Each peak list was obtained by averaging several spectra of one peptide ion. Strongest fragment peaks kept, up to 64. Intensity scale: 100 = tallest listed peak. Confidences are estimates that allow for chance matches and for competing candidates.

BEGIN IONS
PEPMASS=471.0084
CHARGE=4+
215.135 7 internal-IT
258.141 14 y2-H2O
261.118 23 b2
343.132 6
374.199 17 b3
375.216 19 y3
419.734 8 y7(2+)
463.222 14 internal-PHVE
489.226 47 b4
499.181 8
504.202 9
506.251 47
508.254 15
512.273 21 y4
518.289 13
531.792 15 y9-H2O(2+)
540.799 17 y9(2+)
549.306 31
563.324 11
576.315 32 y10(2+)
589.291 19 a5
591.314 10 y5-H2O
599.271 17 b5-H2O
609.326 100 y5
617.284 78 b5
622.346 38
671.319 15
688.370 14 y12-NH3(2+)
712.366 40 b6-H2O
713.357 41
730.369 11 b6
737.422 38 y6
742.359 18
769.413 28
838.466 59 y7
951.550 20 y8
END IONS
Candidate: PYIDQIAEITKPHVEK
Estimated probability: 99%
Mods: none; Molecular formula: C86H137N21O26; Calculated mass: 1880.0044 Da; Bond coverage: 12 of 15

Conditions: Sampled organism(s): Zea mays. Acquired with CID fragmentation.